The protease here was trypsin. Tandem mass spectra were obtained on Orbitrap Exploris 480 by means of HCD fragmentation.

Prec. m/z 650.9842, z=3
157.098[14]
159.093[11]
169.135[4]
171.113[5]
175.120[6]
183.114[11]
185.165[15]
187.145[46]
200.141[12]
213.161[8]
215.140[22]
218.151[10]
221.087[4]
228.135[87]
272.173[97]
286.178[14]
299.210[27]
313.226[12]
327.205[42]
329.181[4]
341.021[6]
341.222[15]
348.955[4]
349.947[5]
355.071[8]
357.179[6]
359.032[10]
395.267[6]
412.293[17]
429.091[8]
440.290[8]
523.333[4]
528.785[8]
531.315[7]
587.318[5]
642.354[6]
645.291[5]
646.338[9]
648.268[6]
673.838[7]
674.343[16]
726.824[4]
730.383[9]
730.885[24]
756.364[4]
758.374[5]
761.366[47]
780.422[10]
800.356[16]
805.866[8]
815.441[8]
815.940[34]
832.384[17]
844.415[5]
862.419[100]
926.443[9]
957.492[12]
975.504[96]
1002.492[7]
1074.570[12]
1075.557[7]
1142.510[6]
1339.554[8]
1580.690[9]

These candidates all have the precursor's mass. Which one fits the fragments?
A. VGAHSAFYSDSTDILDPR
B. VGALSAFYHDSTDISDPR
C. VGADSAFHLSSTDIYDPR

B.

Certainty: almost certain
Interpreted peaks: b2 = 157.098, y1 = 175.120, a3 = 200.141, b3 = 228.135, y2 = 272.173, a4 = 313.226, GALS internal = 329.181, b4 = 341.222, y5 = 587.318, y12++ = 726.824, y14++ = 805.866, y17++ = 926.443, y10 = 1142.510